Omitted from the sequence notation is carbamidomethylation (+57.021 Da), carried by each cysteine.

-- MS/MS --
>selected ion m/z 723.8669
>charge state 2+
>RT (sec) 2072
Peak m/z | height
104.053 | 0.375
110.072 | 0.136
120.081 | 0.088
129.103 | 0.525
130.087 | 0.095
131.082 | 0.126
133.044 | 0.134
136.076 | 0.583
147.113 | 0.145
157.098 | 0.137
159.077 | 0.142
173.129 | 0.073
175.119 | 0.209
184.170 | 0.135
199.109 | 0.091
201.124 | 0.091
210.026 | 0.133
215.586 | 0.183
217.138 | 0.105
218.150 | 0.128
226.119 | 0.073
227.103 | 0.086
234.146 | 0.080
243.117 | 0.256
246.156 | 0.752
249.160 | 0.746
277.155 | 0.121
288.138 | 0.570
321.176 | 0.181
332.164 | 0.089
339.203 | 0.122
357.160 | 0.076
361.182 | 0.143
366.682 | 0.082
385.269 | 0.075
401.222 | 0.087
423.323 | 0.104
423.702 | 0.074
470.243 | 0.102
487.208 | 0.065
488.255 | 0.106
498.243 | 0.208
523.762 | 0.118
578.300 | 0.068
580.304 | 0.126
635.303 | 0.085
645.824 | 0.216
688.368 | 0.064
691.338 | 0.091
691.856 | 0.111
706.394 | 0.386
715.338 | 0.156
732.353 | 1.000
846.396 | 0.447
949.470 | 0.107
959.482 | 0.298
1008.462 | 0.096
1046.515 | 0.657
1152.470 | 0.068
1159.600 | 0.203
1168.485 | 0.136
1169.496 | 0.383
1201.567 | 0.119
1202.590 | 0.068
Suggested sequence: GVMLSLNPHHDAR
How sure: 99%
Chemical formula: C61H99N21O18S
Precursor error: -0.4 ppm
Protein match: Large ribosomal subunit protein uL4 C-terminal domain-containing protein (Esi_0454_0002, D7G1N6)
Location: 323-335
Species: Ectocarpus siliculosus
Neutral mass: 1445.719 Da
Ions assigned:
mz,ion
104.05,M immonium
110.07,H immonium
129.10,a2
157.10,b2
173.13,LS-CO internal
175.12,y1
201.12,LS internal
246.16,y2
288.14,b3
332.16,MLS internal
361.18,y3
366.68,y6²⁺
401.22,b4
423.70,y7²⁺
470.24,b5-H2O
487.21,PHHD internal
488.26,b5
498.24,y4
523.76,y9²⁺
580.30,y10²⁺
635.30,y5
645.82,y11²⁺
732.35,y6
846.40,y7
959.48,y8
1046.52,y9
1159.60,y10

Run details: Sample: Ectocarpus siliculosus. Conditions of this sample: strain: Ec32; material: histones from isolated nuclei; extract: acid-extracted histones, SDS-PAGE gel band, protease digest. The protease here was trypsin. Measured on Q Exactive HF-X (HCD).